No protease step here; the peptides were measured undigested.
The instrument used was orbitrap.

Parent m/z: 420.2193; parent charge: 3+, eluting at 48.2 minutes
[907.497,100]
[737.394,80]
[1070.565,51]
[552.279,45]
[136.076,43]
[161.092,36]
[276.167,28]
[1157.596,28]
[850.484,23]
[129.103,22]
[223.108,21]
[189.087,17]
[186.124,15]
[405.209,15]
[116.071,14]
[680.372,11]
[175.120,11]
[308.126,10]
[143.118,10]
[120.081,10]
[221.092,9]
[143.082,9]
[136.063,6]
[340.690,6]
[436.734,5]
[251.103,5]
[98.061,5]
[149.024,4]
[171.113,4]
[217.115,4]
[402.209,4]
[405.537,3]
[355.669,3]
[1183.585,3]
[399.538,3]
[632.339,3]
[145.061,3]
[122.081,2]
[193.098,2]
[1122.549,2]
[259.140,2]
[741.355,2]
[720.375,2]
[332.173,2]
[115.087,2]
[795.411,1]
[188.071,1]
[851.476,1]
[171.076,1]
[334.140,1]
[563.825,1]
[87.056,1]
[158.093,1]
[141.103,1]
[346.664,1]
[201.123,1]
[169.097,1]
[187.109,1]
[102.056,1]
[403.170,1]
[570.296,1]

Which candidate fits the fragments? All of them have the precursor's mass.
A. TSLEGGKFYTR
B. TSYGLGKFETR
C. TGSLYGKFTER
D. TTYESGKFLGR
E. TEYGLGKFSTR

Answer B: TSYGLGKFETR.

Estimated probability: 0.99
Identified fragments:
- 175.12: y1
- 276.17: y2
- 405.21: y3
- 552.28: y4
- 680.37: y5
- 340.69: y5^2
- 737.39: y6
- 850.48: y7
- 907.50: y8
- 1070.57: y9
- 1157.60: y10
- 189.09: b2
- 158.09: y1-17
- 259.14: y2-17
- 332.17: y5-17^2
- 720.38: y6-17
- 570.30: y10-18^2
- 171.08: b2-18
- 334.14: b3-18
- 161.09: a2
- 143.12: GL-28 internal
- 171.11: GL internal
- 186.12: GK internal
- 193.10: YG-28 internal
- 221.09: YG internal
- 223.11: SY-28 internal
- 251.10: SY internal
- 308.13: SYG internal
- 102.06: immonium E
- 120.08: immonium F
- 136.08: immonium Y